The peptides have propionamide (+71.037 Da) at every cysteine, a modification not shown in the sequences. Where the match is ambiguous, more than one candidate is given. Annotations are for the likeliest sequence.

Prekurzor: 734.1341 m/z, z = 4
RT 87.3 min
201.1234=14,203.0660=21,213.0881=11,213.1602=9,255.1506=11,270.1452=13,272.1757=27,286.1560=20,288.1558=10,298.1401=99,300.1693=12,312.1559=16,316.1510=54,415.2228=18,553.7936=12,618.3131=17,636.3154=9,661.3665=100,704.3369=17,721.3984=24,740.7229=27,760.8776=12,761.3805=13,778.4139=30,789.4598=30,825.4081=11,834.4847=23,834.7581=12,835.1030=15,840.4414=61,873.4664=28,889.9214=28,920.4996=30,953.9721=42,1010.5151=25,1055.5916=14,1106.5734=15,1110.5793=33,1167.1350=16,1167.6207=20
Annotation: 661.3665: y_5, 789.4598: y_6, 920.4996: y_7, 1106.5734: y_8, 553.7936: y_8 2+, 618.3131: y_9 2+, 704.3369: y_11 2+, 760.8776: y_12 2+, 825.4081: y_13 2+, 889.9214: y_14 2+, 953.9721: y_15 2+, 636.3154: y_15 3+, 1010.5151: y_16 2+, 1110.5793: y_18 2+, 740.7229: y_18 3+, 1167.1350: y_19 2+, 778.4139: y_19 3+, 840.4414: y_20 3+, 873.4664: y_21 3+, 203.0660: b_2, 316.1510: b_3, 415.2228: b_4, 298.1401: b_3-H2O, 288.1558: a_3, 201.1234: internal SL, 213.1602: internal LV, 272.1757: internal WL-CO, 286.1560: internal VW, 300.1693: internal WL, 761.3805: y_12 2+ M+1
Assignment: DSLVWLSLIKEELGDEWMKPELFR - 99%
PTMs: none | Molecular formula: C136H209N31O39S | Precursor error: +1.0 ppm | Taxon: Bos taurus | Neutral mass: 2932.507 Da

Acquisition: The sample material stems from Bos taurus. Enzyme used for proteolysis: trypsin. Instrument of acquisition: Q Exactive HF.